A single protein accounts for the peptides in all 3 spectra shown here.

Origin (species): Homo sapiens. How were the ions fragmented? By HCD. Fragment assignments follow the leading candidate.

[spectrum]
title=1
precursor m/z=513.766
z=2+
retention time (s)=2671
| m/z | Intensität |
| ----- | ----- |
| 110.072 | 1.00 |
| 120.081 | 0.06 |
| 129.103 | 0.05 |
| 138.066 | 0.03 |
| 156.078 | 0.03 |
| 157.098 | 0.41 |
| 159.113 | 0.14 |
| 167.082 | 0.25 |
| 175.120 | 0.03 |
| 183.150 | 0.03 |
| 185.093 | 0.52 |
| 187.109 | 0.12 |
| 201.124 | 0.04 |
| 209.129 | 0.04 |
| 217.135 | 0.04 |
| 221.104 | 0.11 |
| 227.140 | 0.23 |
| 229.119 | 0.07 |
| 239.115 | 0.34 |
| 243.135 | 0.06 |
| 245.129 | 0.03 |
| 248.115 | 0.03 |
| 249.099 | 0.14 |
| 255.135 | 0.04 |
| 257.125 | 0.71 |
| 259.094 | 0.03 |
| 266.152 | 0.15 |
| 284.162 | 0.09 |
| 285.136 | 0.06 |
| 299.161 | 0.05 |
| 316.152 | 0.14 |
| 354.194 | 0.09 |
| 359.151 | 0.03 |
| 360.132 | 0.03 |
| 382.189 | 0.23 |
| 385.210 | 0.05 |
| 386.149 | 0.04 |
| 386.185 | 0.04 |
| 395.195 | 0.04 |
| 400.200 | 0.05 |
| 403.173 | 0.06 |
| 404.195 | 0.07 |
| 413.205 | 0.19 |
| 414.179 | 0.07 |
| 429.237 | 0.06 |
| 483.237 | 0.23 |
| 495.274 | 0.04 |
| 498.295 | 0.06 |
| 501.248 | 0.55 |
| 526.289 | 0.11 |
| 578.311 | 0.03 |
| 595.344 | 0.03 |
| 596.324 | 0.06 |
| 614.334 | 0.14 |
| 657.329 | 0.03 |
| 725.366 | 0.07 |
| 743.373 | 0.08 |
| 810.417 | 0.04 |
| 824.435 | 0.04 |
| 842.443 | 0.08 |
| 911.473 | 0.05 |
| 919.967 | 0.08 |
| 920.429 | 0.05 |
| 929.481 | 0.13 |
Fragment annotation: 110.072 = imm H | 257.125 = y2 | 501.248 = y4 | 185.093 = b2 | 157.098 = a2 | 239.115 = y2-H2O | 167.082 = b2-H2O | 483.237 = y4-H2O | 382.189 = internal-PFH | 413.205 = b4 | 266.152 = b3-H2O | 159.113 = internal-SV-CO | 614.334 = y5 | 316.152 = internal-SVE | 929.481 = y8 | 187.109 = internal-SV | 526.289 = b5 | 284.162 = b3 | 743.373 = y6 | 842.443 = y7 | 229.119 = internal-VE | 725.366 = y6-H2O | 404.195 = y3 | 285.136 = internal-FH | 596.324 = y5-H2O | 429.237 = internal-SVEL | 243.135 = internal-EL | 498.295 = a5 | 120.081 = imm F | 911.473 = y8-H2O | 385.210 = a4 | 495.274 = internal-LPFH | 824.435 = y7-H2O | 395.195 = b4-H2O | 386.185 = y3-H2O | 201.124 = internal-VE-CO | 217.135 = internal-PF-CO | 245.129 = internal-PF
Best candidate: PSVELPFHT
Confidence: almost certain, 99%

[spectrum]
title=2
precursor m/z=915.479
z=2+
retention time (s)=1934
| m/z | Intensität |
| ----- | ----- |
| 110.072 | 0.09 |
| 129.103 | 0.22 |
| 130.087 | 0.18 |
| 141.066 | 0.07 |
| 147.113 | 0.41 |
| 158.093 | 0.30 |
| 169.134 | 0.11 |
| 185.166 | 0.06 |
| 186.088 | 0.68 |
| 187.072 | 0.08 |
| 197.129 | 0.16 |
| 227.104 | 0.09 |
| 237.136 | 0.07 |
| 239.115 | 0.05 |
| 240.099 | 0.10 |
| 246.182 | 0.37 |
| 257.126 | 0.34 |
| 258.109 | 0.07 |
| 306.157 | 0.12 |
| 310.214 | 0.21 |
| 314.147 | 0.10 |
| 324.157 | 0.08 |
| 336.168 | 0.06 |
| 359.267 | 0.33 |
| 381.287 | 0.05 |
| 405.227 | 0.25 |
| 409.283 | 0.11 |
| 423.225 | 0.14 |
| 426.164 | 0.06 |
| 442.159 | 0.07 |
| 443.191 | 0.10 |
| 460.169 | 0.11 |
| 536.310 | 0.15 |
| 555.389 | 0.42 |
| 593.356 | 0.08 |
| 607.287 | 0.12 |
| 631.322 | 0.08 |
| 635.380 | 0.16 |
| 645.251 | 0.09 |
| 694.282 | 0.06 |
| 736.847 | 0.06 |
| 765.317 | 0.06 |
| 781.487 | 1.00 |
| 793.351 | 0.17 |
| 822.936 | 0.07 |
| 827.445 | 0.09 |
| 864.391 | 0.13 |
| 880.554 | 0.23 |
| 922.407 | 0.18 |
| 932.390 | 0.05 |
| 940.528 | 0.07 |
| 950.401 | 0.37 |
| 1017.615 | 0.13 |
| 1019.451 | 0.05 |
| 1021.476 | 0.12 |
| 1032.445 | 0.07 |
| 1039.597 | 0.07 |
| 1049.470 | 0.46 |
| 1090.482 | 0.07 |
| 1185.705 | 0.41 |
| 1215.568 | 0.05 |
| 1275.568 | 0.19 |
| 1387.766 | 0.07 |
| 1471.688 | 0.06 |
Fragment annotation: 781.487 = y7 | 186.088 = b2 | 1049.470 = b11 | 555.389 = y5 | 1185.705 = y11 | 147.113 = y1 | 246.182 = y2 | 950.401 = b10 | 257.126 = b3 | 359.267 = y3 | 158.093 = a2 | 405.227 = internal-PAHV | 880.554 = y8 | 129.103 = y1-H2O | 310.214 = internal-PVL | 1275.568 = b13 | 130.087 = y1-NH3 | 922.407 = a10 | 635.380 = internal-PEPVLV | 197.129 = internal-VP | 536.310 = y10-NH3++ | 423.225 = internal-VPEP | 1017.615 = y9 | 1021.476 = a11 | 306.157 = internal-PAH | 409.283 = internal-PVLV | 169.134 = internal-VP-CO | 314.147 = b4 | 240.099 = b3-NH3 | 443.191 = b5 | 645.251 = b7 | 227.104 = internal-PE | 110.072 = imm H | 631.322 = internal-PAHVPE | 593.356 = y11++ | 324.157 = internal-PEP | 187.072 = internal-GE | 258.109 = internal-AGE | 822.936 = y16++ | 1032.445 = b11-NH3 | 237.136 = internal-HV | 1387.766 = y13 | 1471.688 = b15 | 426.164 = b5-NH3 | 239.115 = b3-H2O | 932.390 = b10-H2O
Best candidate: NAAGESDPAHVPEPVLVK
Confidence: almost certain, 99%

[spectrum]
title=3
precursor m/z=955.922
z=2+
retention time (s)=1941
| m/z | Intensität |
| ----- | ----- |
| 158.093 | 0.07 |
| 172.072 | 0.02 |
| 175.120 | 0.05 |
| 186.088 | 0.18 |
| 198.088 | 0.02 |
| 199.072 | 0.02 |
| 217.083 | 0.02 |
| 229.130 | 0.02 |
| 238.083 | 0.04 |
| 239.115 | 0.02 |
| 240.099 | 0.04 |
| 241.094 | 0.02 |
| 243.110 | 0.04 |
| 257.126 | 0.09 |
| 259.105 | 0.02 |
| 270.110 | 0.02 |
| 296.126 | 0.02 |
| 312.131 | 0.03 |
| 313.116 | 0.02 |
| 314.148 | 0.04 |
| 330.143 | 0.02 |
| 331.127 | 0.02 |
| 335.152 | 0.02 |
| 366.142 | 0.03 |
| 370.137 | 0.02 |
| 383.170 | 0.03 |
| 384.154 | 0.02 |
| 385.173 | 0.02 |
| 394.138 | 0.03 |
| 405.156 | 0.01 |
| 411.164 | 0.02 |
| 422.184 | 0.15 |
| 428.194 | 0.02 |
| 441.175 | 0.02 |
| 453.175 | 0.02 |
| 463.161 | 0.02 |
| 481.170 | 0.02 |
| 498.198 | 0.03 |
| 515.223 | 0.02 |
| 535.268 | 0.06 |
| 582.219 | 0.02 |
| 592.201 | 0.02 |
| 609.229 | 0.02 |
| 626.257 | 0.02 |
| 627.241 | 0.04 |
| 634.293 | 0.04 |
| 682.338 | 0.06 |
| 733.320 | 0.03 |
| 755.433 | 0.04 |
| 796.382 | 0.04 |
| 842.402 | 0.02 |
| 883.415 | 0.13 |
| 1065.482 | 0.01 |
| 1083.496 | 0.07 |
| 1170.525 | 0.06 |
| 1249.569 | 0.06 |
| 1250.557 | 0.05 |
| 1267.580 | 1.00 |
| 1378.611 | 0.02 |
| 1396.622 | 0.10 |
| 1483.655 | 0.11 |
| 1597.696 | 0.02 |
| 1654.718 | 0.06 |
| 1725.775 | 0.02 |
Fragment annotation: 1267.580 = y11 | 186.088 = b2 | 422.184 = y3 | 883.415 = y7 | 1483.655 = y13 | 1396.622 = y12 | 257.126 = b3 | 158.093 = a2 | 1083.496 = y9 | 535.268 = y4 | 1170.525 = y10 | 1249.569 = y11-H2O | 682.338 = y5 | 1654.718 = y15 | 175.120 = y1 | 1250.557 = y11-NH3 | 796.382 = y6 | 634.293 = y11++ | 314.148 = b4 | 243.110 = internal-AGN | 240.099 = b3-NH3 | 627.241 = b7-NH3 | 498.198 = b6-NH3 | 733.320 = y13-H2O++ | 239.115 = b3-H2O | 259.105 = internal-GNS | 411.164 = b5-NH3 | 199.072 = internal-SE-H2O | 313.116 = internal-NSE-H2O | 1378.611 = y12-H2O | 172.072 = internal-GN | 335.152 = y2 | 241.094 = internal-GNS-H2O | 1597.696 = y14 | 217.083 = internal-SE | 330.143 = internal-AGNS | 385.173 = internal-PSEA | 626.257 = b7-H2O | 515.223 = b6 | 428.194 = b5 | 229.130 = a3 | 331.127 = internal-NSE | 1065.482 = y9-H2O | 405.156 = y3-NH3
Best candidate: NAAGNSEPSEASNFISC[+57.0215]R
Confidence: almost certain, 99%

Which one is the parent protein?
Titin (TTN, Q8WZ42).